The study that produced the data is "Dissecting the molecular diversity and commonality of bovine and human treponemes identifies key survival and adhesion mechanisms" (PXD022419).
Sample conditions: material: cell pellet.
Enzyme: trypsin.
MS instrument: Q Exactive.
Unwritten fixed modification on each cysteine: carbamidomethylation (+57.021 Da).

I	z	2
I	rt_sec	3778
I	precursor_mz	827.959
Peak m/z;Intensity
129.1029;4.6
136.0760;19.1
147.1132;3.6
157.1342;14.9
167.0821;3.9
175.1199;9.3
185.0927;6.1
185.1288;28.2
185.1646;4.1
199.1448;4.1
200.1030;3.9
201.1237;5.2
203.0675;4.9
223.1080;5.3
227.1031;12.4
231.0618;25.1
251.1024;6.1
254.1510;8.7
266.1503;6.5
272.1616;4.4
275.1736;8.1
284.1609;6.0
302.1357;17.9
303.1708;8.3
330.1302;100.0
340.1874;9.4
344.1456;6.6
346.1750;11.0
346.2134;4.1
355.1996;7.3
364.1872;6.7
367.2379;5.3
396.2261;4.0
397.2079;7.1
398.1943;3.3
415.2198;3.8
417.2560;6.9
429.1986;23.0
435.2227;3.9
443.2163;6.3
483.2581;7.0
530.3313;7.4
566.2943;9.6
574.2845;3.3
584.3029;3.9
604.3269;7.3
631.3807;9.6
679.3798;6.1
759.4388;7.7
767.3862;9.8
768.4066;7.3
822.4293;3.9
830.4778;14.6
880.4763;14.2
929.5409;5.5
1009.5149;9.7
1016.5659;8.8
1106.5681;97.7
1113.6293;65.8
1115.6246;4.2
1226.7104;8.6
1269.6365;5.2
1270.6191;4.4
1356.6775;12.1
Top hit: DDVVLPSVAQTIAAGAK (very high, 99%)
Modifications: none
Chemical formula: C72H123N19O25
Share of listed intensity explained: 49%
Cleavages seen: 13 of 16
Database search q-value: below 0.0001
Order not shown by the fragments: I12-A13, G15-A16
Peak identities: y1-H2O = 129.1029; y1 = 147.1132; internal PS-H2O = 167.0821; internal PS = 185.0927; internal VV = 199.1448; internal AQ = 200.1030; y2-NH3 = 201.1237; a2 = 203.0675; b2 = 231.0618; internal PSV-H2O = 266.1503; y3 = 275.1736; internal PSV = 284.1609; a3 = 302.1357; b3 = 330.1302; y4 = 346.2134; internal PSVA = 355.1996; b4 = 429.1986; internal PSVAQ = 483.2581; y6 = 530.3313; internal PSVAQT = 584.3029; y7 = 631.3807; y8 = 759.4388; y9 = 830.4778; y10 = 929.5409; y11 = 1016.5659; y12 = 1113.6293; y13 = 1226.7104
Probably mixed in: IAISYPEIYAMQVR/2 at m/z 827.44, with y1 = 175.1199; b2 = 185.1288; y5 = 604.3269; y6 = 767.3862; y7 = 880.4763; y8 = 1009.5149; y9 = 1106.5681; y10 = 1269.6365